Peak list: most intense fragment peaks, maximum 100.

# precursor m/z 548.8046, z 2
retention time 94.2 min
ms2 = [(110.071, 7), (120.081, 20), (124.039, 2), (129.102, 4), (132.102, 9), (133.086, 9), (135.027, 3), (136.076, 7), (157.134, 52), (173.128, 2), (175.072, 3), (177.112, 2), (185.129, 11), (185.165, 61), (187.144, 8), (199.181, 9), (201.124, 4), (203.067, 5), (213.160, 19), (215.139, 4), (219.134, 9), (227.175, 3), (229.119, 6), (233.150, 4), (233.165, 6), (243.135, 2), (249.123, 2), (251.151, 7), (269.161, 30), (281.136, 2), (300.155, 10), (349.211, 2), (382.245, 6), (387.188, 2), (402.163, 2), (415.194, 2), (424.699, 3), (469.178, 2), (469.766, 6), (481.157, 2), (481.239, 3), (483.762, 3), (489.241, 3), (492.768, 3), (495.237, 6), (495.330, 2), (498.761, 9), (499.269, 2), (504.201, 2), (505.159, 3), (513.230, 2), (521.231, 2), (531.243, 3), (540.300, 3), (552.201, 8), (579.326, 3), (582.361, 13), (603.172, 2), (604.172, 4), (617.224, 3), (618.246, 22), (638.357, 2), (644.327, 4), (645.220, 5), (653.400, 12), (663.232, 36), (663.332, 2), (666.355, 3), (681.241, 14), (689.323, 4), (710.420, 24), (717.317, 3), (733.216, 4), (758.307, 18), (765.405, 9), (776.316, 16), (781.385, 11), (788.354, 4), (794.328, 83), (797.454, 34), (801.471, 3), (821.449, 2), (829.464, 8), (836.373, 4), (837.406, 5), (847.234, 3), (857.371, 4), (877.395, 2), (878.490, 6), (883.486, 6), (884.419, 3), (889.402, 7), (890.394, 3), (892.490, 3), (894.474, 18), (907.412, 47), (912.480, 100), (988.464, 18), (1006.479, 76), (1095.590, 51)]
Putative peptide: ALDSGASLLHL
Posterior probability: 0.99
Other contenders: none in contention
PTMs: none | Molecular formula: C48H81N13O16 | Theoretical neutral mass: 1095.5924 Da | Precursor mass error: +2.0 ppm | Share of listed intensity explained: 30% | Cleavages seen: 9 of 10 | Organism: Homo sapiens | Observed mass: 1095.595 Da
Peaks accounted for: 132.102 y(1), 269.161 y(2), 382.245 y(3), 495.330 y(4), 582.361 y(5), 653.400 y(6), 710.420 y(7), 797.454 y(8), 912.480 y(9), 185.129 b(2), 300.155 b(3), 387.188 b(4), 251.151 y(2)-H2O, 894.474 y(9)-H2O, 157.134 a(2), 110.071 immonium H

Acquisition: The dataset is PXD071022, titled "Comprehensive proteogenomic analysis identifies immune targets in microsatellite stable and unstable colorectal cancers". In terms of species, the sample is from Homo sapiens. The sample: material: primary tumor tissue (colon); clinical group: colorectal adenocarcinoma; extract: HLA class I peptides (W6/32 immunoprecipitation). Measurement was carried out with no protease digestion. The mass spectrometer was Orbitrap Ascend.